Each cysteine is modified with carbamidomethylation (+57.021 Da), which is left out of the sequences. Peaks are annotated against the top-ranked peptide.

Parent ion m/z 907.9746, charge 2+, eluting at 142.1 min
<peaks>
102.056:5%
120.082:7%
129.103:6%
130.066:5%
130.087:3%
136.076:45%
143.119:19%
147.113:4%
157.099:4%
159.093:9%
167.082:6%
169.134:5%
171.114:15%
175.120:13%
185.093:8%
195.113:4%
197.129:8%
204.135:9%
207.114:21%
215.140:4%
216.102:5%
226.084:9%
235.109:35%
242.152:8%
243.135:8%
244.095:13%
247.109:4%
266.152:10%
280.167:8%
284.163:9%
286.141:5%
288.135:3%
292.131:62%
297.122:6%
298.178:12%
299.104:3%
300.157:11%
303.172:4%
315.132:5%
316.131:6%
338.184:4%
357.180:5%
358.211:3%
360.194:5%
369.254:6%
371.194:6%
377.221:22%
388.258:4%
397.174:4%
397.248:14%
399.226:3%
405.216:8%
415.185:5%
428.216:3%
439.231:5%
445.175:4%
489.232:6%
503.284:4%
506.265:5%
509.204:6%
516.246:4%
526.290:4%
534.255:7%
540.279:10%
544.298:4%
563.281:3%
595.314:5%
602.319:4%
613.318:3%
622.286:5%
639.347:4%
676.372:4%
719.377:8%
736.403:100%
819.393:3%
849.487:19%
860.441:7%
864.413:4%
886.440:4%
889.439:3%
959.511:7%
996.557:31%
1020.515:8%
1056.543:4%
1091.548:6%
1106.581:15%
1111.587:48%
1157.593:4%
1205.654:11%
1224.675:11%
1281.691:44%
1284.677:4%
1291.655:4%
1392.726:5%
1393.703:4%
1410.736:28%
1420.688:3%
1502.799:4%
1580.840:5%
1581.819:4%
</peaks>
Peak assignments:
mz,ion
736.403,y6
292.131,b3
1111.587,y9
136.076,Y immonium
1281.691,y11
235.109,b2
996.557,y8
1410.736,y12
377.221,a4
207.114,a2
849.487,y7
143.119,internal-GL-CO
171.114,internal-GL
175.120,y1
298.178,internal-PVT
1224.675,y10
300.157,internal-GLE
540.279,y4
719.377,y6-NH3
197.129,internal-PV
243.135,internal-LE
280.167,internal-PVT-H2O
405.216,b4
242.152,internal-AGL
120.082,F immonium
534.255,b5
371.194,internal-AGLE
1580.840,y14
286.141,internal-GLD
357.180,internal-GLEG
1392.726,y12-H2O
439.231,y3
102.056,E immonium
415.185,internal-EGLD
506.265,a5
169.134,internal-PV-CO
215.140,internal-LE-CO
639.347,y5
516.246,b5-H2O
1393.703,y12-NH3
338.184,y2
399.226,internal-PVTT
819.393,b8
Rank 1: YAGLEGLDFIPVTTYR
Confidence in the match: almost certain, 99%
PTMs: none; Precursor error: +5.3 ppm; Share of listed intensity explained: 68%; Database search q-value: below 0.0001; Source protein: Tyrosine specific protein phosphatases domain-containing protein (CAALFM_C500750CA, A0A1D8PN11); Neutral mass: 1813.935 Da; Order not shown by the fragments: Y1-A2

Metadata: The origin of the sample is Candida albicans. Conditions of this sample: material: isolated mitochondria; extract: FASP trypsin digest. Cleaved with trypsin. For these measurements the instrument was LTQ Orbitrap Elite and fragmentation was done by HCD.